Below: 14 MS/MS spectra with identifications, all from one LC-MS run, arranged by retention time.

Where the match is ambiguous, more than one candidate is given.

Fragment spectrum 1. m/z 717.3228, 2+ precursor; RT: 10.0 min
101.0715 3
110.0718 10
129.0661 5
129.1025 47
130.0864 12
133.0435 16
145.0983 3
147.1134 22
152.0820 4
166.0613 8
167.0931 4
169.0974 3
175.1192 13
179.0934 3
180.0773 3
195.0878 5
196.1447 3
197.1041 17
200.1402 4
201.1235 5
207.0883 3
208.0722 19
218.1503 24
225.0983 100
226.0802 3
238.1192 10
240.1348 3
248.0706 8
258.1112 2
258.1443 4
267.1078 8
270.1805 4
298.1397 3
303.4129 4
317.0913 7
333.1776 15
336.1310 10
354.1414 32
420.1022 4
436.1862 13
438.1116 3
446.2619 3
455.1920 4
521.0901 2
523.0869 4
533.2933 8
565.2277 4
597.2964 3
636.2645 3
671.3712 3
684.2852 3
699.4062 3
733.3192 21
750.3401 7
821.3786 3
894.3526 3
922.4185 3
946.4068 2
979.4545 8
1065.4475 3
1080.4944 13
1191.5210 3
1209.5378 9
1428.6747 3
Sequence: SHETGTAGC(+57.02)SIDAK, confident, 99%
Fragment annotation:
b2: 225.10
y1-H2O: 129.10
b3: 354.14
y2: 218.15
y1: 147.11
y7-NH3: 733.32
a2: 197.10
immonium C(cam): 133.04
y3: 333.18
y11: 1080.49
y1-NH3: 130.09
immonium H: 110.07
b3-H2O: 336.13
y12: 1209.54
HE internal: 267.11
y5: 533.29
y10: 979.45
C(+57.02)S internal: 248.07
y7: 750.34
y2-NH3: 201.12
AG internal: 129.07
b4: 455.19
y2-H2O: 200.14
AG-CO internal: 101.07
b2-H2O: 207.09
y8: 821.38
y12-H2O: 1191.52
y4: 446.26
y9: 922.42
b7: 684.29

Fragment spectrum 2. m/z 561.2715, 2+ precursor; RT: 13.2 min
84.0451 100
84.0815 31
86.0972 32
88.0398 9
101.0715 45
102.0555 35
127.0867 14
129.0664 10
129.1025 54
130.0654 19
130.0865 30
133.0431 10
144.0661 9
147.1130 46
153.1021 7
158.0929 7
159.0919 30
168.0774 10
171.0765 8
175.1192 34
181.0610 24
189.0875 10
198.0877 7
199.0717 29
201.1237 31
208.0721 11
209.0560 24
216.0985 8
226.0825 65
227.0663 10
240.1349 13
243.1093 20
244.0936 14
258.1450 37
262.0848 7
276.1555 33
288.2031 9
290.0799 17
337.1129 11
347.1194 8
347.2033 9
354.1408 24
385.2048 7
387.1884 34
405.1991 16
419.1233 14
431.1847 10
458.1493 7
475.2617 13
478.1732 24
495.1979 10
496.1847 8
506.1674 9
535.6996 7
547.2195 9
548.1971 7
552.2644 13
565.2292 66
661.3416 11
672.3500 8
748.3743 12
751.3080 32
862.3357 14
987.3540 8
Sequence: QGSTSWQTAR, probable, 90%
Fragment annotation:
immonium Q-NH3: 84.05
a1: 101.07
y1: 175.12
immonium W: 159.09
prec-H2O++: 552.26
y4: 475.26
y6: 748.37
y5: 661.34
b2-H2O: 168.08
y3: 347.20
a2: 158.09

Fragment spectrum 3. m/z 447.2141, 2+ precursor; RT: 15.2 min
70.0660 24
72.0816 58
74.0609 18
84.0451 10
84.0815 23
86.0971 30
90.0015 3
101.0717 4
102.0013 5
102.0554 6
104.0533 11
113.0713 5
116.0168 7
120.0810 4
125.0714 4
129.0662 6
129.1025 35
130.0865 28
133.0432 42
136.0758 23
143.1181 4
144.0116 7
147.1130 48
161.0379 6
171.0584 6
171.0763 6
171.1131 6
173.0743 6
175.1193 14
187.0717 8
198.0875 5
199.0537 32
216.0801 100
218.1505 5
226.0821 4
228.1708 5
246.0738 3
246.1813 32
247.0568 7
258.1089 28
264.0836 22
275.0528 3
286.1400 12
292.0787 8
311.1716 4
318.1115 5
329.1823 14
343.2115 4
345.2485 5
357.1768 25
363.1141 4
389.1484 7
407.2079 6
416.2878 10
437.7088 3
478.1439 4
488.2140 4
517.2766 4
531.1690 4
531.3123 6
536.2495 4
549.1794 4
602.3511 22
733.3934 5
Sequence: C(+57.02)MADAVVK, confident, 99%
Fragment annotation:
immonium V: 72.08
y1: 147.11
a1: 133.04
y1-H2O: 129.10
y2: 246.18
ADA internal: 258.11
y1-NH3: 130.09
ADAV internal: 357.18
immonium K-NH3: 84.08
y6: 602.35
a2: 264.08
DAV internal: 286.14
immonium M: 104.05
y4: 416.29
b2: 292.08
MADA internal: 389.15
y5: 531.31
y3: 345.25
y2-H2O: 228.17
MAD internal: 318.11
y7: 733.39
b3: 363.11
b5: 549.18
b4: 478.14
b5-H2O: 531.17

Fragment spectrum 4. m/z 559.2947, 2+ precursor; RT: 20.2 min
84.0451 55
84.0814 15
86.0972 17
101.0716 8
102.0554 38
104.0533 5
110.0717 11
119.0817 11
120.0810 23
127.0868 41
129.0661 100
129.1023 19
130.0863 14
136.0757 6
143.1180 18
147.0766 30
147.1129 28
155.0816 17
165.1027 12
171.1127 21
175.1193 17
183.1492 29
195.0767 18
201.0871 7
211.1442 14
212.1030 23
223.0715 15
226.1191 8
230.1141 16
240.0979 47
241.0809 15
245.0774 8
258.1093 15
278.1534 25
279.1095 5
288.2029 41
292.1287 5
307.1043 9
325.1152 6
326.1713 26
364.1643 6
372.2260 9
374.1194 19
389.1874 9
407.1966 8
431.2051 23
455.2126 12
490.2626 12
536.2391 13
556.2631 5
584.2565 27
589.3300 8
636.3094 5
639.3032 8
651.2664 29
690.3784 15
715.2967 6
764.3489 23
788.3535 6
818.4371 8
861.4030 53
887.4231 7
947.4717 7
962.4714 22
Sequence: VAEQTVSDLR, probable, 90%
Fragment annotation:
immonium E-H2O: 84.05
y2: 288.20
immonium E: 102.06
b2: 171.11
a2: 143.12
immonium L/I: 86.10
y1: 175.12
y6: 690.38
y4: 490.26
y7: 818.44
immonium Q: 101.07
y5: 589.33
y8: 947.47
Another precursor seems to contribute: EQPLDEEMK (2+, m/z 559.75): y1 147.11, b2 258.11, y2 278.15, y3 407.20, y4 536.24, y5 651.27, y6 764.35, y7 861.40

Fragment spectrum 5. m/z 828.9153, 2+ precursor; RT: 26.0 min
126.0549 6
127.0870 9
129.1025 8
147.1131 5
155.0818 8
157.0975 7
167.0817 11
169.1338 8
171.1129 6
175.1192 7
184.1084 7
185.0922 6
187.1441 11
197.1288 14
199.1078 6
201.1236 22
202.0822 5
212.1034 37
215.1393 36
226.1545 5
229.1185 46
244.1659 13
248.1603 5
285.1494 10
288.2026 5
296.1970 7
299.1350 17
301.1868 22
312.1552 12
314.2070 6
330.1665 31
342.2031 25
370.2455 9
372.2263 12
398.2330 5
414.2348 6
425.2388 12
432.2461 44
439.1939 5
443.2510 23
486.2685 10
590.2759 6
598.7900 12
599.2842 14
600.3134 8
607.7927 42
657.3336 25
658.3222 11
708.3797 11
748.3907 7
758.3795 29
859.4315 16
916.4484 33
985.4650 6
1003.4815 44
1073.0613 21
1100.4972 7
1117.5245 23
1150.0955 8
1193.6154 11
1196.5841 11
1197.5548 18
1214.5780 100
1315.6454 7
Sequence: LDITPNSGTTGNNAGPK, confident, 99%
Fragment annotation:
y13: 1214.58
b2: 229.12
y11: 1003.48
y13++: 607.79
PN internal: 212.10
IT internal: 215.14
y10: 916.45
DIT internal: 330.17
y8: 758.38
y7: 657.33
b3: 342.20
b4: 443.25
y12: 1117.52
y3: 301.19
a2: 201.12
y13-NH3: 1197.55
PNS internal: 299.14
y9: 859.43
y13-NH3++: 599.28
IT-H2O internal: 197.13
y2: 244.17
y4: 372.23
b4-H2O: 425.24
y13-H2O++: 598.79
DIT-H2O internal: 312.16
IT-CO internal: 187.14
y14++: 658.32
y5: 486.27
GP-CO internal: 127.09
GP internal: 155.08
y6: 600.31
y1-H2O: 129.10
PN-CO internal: 184.11
y12-NH3: 1100.50
TP internal: 199.11
a3: 314.21
y11-H2O: 985.47
TP-CO internal: 171.11
NS internal: 202.08
y2-H2O: 226.15
y1: 147.11

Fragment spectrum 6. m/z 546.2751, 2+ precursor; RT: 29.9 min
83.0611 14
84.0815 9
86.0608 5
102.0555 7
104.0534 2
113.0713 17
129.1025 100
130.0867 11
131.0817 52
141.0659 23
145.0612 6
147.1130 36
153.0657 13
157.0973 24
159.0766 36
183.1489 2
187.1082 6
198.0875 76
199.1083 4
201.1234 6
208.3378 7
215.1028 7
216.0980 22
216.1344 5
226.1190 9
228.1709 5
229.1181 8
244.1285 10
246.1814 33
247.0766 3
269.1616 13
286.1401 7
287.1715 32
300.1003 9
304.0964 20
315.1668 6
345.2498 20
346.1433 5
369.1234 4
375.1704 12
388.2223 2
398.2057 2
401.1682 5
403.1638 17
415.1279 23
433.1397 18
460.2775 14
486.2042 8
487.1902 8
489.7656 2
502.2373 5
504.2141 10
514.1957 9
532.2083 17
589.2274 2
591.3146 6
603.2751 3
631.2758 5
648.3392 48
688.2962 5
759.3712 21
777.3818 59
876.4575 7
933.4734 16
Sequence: ASGVEGMDVVK, confident, 99%
Fragment annotation:
y1-H2O: 129.10
b3-H2O: 198.09
y7: 777.38
a2: 131.08
y6: 648.34
y1: 147.11
b2: 159.08
y2: 246.18
a4: 287.17
GV internal: 157.10
b2-H2O: 141.07
b3: 216.10
y7-H2O: 759.37
y3: 345.25
GMD internal: 304.10
EGMD internal: 433.14
GMDV internal: 403.16
y9: 933.47
y4: 460.28
y1-NH3: 130.09
SGV internal: 244.13
SGV-H2O internal: 226.12
immonium K-NH3: 84.08
VE internal: 229.12
immonium E: 102.06
DV internal: 215.10
y8: 876.46
GVE internal: 286.14
y5: 591.31
SG internal: 145.06
b4: 315.17
DV-CO internal: 187.11
VE-CO internal: 201.12
MDV internal: 346.14
y10-NH3++: 502.24
y2-H2O: 228.17
MD internal: 247.08
immonium M: 104.05

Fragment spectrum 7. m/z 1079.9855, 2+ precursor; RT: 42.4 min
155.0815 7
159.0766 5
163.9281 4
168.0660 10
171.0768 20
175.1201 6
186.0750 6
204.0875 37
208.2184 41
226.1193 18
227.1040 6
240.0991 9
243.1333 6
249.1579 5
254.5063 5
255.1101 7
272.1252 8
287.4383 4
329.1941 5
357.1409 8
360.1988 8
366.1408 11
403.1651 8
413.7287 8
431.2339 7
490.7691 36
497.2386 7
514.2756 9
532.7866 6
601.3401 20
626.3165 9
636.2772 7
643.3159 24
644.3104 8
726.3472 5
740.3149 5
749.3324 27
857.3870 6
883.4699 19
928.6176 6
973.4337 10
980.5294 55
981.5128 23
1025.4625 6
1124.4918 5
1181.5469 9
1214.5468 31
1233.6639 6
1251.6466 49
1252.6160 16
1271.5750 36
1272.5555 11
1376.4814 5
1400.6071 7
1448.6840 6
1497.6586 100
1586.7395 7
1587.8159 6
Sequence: LEQGSFPEGPGSGTGDEANGPR, probable, 90%
Fragment annotation:
y16: 1497.66
y14: 1271.58
y13: 1214.55
y16++: 749.33
y6: 643.32
y10: 973.43
y5: 514.28
b6-H2O: 644.31
b5-H2O: 497.24
y14++: 636.28
y15: 1400.61
b10-NH3: 1025.46
y18-H2O++: 857.39
b2: 243.13
y1: 175.12
y3: 329.19

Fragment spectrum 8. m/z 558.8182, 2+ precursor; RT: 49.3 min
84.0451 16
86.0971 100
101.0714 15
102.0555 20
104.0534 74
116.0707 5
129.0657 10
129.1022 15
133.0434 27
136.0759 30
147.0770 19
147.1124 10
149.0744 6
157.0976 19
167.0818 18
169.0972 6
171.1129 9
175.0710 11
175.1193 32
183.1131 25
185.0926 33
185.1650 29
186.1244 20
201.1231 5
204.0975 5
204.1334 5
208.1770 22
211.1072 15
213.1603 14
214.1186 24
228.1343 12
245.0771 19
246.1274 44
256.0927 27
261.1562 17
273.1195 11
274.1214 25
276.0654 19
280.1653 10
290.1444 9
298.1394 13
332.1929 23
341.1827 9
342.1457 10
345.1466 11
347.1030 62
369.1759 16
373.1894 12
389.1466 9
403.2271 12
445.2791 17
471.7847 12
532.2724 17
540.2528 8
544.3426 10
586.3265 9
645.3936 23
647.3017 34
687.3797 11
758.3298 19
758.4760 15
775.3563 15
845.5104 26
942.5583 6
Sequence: SSPSLTVLAGGK, confident, 99%
Fragment annotation:
immonium L/I: 86.10
y9: 845.51
y4: 332.19
y7: 645.39
y2-H2O: 186.12
a2: 147.08
y3: 261.16
y5: 445.28
y1-H2O: 129.10
y8: 758.48
y10++: 471.78
b2: 175.07
y1: 147.11
y6: 544.34
y10: 942.56
y2: 204.13

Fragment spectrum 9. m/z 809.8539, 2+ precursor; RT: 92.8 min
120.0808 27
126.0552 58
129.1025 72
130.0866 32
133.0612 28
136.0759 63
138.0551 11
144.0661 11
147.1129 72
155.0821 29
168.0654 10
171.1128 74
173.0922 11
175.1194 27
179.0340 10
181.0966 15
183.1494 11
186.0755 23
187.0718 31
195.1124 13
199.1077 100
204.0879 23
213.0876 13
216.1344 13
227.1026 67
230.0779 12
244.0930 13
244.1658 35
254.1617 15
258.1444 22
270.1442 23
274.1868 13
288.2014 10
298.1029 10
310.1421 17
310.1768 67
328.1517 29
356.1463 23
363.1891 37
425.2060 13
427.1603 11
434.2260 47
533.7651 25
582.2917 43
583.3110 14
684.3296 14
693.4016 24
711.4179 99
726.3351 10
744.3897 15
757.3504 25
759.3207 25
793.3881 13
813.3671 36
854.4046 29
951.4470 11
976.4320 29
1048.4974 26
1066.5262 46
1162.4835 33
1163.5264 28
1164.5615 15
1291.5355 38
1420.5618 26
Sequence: TPEEGEYSYEASEK, confident, 99%
Fragment annotation:
b2: 199.11
a2: 171.11
y1: 147.11
y1-H2O: 129.10
immonium Y: 136.08
y4: 434.23
y11: 1291.54
y3: 363.19
y7: 813.37
y10: 1162.48
y1-NH3: 130.09
y8: 976.43
b3: 328.15
y12: 1420.56
y13++: 759.32
PEE internal: 356.15
y2-H2O: 258.14
b3-H2O: 310.14
b2-H2O: 181.10
y6: 726.34

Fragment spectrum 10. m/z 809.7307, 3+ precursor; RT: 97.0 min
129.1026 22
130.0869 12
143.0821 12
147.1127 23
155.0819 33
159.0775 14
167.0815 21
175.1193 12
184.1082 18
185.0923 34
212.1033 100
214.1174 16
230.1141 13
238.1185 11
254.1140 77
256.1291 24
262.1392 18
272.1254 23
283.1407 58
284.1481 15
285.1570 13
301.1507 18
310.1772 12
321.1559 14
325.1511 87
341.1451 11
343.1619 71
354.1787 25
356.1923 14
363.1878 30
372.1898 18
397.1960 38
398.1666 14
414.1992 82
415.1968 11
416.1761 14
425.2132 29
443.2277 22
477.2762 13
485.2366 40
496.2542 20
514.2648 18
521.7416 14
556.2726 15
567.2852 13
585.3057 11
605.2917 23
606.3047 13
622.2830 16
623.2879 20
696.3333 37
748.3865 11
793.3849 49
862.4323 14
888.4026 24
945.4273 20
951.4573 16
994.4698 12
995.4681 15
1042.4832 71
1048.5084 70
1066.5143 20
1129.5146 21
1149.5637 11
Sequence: (+42.01)-AASAAAASAAAAAAASASPGPGEGSAGGEK, probable, 90%
Fragment annotation:
GPG internal: 212.10
b4-H2O: 325.15
b5: 414.20
b3-H2O: 254.11
y12: 1042.48
b4: 343.16
b6: 485.24
b9-H2O: 696.33
b2: 185.09
PG internal: 155.08
ASP internal: 256.13
y10: 888.40
b3: 272.13
y7: 605.29
y1: 147.11
y1-H2O: 129.10
y5-H2O: 443.23
y13: 1129.51
b2-H2O: 167.08
y11: 945.43
y4-H2O: 372.19
ASAA internal: 301.15
AAA internal: 214.12
b7: 556.27
y12++: 521.74
AS internal: 159.08
ASA internal: 230.11
AAAA internal: 285.16
AA internal: 143.08
y1-NH3: 130.09
ASP-H2O internal: 238.12
GPGE internal: 341.15

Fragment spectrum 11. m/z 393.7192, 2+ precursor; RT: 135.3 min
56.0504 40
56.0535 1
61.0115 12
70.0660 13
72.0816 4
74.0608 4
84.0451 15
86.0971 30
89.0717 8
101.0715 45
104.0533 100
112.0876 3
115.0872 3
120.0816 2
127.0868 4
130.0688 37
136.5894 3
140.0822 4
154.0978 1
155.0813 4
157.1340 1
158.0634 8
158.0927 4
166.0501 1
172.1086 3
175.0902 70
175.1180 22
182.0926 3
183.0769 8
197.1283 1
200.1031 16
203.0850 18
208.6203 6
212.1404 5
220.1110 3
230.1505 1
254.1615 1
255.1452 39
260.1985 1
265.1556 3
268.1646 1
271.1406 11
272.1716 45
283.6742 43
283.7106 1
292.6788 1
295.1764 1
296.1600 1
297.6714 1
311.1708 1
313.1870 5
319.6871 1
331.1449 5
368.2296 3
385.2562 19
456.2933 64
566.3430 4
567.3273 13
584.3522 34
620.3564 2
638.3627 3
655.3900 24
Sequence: MAQALPR, confident, 99%
Fragment annotation:
immonium M: 104.05
a2: 175.09
y4: 456.29
immonium Q: 101.07
y2: 272.17
y2-NH3: 255.15
y5: 584.35
immonium L/I: 86.10
y6: 655.39
y1: 175.12
y3: 385.26
b2: 203.09
AQ internal: 200.10
immonium Q-NH3: 84.05
y5-NH3: 567.33
immonium P: 70.07
AQA internal: 271.14
b3: 331.14
QAL internal: 313.19
y1-NH3: 158.09
immonium R-NH3: 112.09
y3-NH3: 368.23
AQ-CO internal: 172.11
y6-NH3: 638.36
y2-H2O: 254.16
y6-NH3++: 319.69
y5++: 292.68

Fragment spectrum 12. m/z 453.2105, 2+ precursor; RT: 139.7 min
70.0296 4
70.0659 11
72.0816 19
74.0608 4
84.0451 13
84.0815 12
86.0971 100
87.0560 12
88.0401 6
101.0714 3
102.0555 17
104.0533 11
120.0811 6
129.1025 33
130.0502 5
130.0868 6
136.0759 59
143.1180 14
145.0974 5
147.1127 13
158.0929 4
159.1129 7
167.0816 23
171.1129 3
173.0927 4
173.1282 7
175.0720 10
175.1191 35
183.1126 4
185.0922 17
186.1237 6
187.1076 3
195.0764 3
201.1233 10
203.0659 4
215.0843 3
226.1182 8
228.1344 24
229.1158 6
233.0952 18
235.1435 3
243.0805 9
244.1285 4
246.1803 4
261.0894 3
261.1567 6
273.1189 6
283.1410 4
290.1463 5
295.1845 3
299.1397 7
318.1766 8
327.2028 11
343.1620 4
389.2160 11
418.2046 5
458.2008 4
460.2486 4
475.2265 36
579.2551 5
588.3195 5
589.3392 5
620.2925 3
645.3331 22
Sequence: EMGLGQDR, confident, 99%
Fragment annotation:
immonium L/I: 86.10
y4: 475.23
y1: 175.12
GLG internal: 228.13
y6: 645.33
a2: 233.10
a1: 102.06
immonium E-H2O: 84.05
immonium M: 104.05
b2-H2O: 243.08
y2-NH3: 273.12
immonium D: 88.04
y2: 290.15
y3: 418.20
y4-NH3: 458.20
y1-NH3: 158.09
immonium Q: 101.07
b2: 261.09

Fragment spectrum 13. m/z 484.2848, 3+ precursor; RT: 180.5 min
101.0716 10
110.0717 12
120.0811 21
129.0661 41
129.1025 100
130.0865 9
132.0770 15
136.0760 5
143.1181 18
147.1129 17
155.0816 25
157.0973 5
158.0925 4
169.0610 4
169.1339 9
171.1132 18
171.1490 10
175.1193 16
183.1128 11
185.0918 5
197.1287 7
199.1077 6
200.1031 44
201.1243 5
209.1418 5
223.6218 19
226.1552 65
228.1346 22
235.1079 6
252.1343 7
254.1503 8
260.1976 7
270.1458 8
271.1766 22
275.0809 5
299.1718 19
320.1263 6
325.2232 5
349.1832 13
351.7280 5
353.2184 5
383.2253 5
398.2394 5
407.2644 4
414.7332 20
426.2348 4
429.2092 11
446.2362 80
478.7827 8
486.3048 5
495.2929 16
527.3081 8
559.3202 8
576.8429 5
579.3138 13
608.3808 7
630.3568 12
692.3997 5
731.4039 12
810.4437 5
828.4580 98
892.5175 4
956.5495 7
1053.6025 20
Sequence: AGAVVPKPTALPSSR, confident, 99%
Fragment annotation:
y8: 828.46
y4: 446.24
PK internal: 226.16
b3: 200.10
b2: 129.07
GAV internal: 228.13
a4: 271.18
y10: 1053.60
y8++: 414.73
b4: 299.17
y4++: 223.62
AV internal: 171.11
AV-CO internal: 143.12
b6: 495.29
y1: 175.12
y3: 349.18
y6: 630.36
y7: 731.40
y4-NH3: 429.21
a2: 101.07
VP-CO internal: 169.13
PTA internal: 270.15
y9++: 478.78
y10++: 527.31
y5: 559.32
PKPTAL internal: 608.38
VP internal: 197.13
y9: 956.55
PTA-H2O internal: 252.13
PT internal: 199.11
VPK internal: 325.22
PS internal: 185.09
y11++: 576.84
PS-CO internal: 157.10
y8-H2O: 810.44
b5: 398.24
y1-NH3: 158.09
b10: 892.52

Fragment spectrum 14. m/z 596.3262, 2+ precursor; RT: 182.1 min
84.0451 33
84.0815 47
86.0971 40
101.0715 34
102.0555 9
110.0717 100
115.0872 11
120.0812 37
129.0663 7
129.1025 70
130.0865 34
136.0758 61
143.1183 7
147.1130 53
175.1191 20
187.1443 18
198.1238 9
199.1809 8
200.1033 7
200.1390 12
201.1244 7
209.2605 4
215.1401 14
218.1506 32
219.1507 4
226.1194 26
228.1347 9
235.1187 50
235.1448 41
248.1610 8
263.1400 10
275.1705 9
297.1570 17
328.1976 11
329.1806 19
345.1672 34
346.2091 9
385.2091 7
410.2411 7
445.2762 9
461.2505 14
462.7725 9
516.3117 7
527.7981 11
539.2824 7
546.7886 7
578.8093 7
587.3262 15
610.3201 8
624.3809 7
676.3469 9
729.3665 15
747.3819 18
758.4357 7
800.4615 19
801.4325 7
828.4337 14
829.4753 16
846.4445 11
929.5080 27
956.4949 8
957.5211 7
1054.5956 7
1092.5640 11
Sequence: HPQALEAVQAK, confident, 99%
Fragment annotation:
immonium H: 110.07
y1-H2O: 129.10
y1: 147.11
b2: 235.12
immonium K-NH3: 84.08
immonium L/I: 86.10
y1-NH3: 130.09
b3-H2O: 345.17
immonium Q: 101.07
immonium E-H2O: 84.05
y2: 218.15
PQ internal: 226.12
y3-NH3: 329.18
b7: 747.38
PQA internal: 297.16
y8: 829.48
b7-H2O: 729.37
prec-H2O++: 587.33
b8-H2O: 828.43
y2-H2O: 200.14
y3-H2O: 328.20
y10++: 527.80
b8: 846.44
VQ internal: 228.13
y3: 346.21
b6: 676.35
immonium E: 102.06
PQ-CO internal: 198.12
y4: 445.28
PQALEA internal: 610.32
b9-H2O: 956.49
PQALE internal: 539.28
y5: 516.31
y10: 1054.60
ALEA internal: 385.21
y9: 957.52
PQAL internal: 410.24
y2-NH3: 201.12
QA internal: 200.10
y7: 758.44

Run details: Species: Felis catus. Digested with trypsin. Instrument and fragmentation method: Q Exactive HF, HCD.